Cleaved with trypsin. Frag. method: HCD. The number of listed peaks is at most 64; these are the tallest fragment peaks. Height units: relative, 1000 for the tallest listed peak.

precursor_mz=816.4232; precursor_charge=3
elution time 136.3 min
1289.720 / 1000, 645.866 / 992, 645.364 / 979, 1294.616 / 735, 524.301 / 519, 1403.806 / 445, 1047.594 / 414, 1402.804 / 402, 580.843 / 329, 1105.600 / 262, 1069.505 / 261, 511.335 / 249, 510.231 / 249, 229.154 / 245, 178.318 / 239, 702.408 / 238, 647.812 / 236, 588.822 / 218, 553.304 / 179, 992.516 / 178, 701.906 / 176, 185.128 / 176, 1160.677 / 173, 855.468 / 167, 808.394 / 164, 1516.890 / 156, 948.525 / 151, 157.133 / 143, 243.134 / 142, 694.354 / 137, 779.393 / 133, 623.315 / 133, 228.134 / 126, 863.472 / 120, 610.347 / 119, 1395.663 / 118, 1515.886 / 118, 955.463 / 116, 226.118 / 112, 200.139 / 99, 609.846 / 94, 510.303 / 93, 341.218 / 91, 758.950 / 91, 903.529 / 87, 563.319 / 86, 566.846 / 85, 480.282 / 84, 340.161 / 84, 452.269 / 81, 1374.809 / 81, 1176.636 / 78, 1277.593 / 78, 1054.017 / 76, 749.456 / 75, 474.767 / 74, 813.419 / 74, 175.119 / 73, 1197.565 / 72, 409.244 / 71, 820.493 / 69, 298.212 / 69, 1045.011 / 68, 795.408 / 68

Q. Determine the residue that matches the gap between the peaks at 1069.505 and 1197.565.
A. Here the gap is 128.060, a match for glutamine (Q) with its residue mass of 128.059.

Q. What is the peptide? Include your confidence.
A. QVLPPTLATMTPQNFNAIGYDR, probability 90%

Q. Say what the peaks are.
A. y1 = 175.119; y4 = 510.231; y5 = 623.315; y6 = 694.354; y7 = 808.394; y8 = 955.463; y9 = 1069.505; y10 = 1197.565; y11 = 1294.616; y11 2+ = 647.812; y12 = 1395.663; y19 2+ = 1054.017; b2 = 228.134; b3 = 341.218; b7 = 749.456; b8 = 820.493; y11-NH3 = 1277.593; y19-H2O 2+ = 1045.011; b9-H2O = 903.529; a2 = 200.139; internal PQN = 340.161; internal LPPT = 409.244; internal PPTLA = 480.282

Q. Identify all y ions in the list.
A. y1, y4, y5, y6, y7, y8, y9, y10, y11, y12 and y19.

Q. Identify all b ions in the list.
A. b2, b3, b7 and b8.

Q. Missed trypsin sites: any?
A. No.